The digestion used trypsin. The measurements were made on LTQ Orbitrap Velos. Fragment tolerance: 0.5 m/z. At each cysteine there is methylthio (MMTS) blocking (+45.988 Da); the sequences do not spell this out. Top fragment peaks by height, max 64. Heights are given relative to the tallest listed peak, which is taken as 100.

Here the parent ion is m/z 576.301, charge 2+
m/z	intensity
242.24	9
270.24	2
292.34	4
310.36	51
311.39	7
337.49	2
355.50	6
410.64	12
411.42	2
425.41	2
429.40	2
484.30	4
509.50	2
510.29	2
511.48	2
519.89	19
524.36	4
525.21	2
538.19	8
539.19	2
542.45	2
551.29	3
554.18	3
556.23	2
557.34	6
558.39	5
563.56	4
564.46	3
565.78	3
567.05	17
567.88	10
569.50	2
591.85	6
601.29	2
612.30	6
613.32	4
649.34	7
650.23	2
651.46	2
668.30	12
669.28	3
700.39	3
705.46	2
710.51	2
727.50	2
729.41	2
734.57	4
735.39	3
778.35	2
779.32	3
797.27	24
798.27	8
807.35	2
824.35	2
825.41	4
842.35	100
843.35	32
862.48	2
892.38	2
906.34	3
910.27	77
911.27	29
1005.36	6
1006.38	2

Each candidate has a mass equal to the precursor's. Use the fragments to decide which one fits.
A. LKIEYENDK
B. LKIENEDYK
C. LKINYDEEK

Option: B; peptide: LKIENEDYK.

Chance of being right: 99%
Fragment annotation: b2 (242.24); y2 (310.36); b4 (484.30); y8++ (519.89); y4 (554.18); parent-H2O++ (567.05); y5 (668.30); y5 isotope (669.28); b6 (727.50); y6-H2O (779.32); y6 (797.27); y6 isotope (798.27); b7-H2O (824.35); b7-NH3 (825.41); b7 (842.35); b7 isotope (843.35); y7-H2O (892.38); y7 (910.27); y7 isotope (911.27); b8 (1005.36); b8 isotope (1006.38)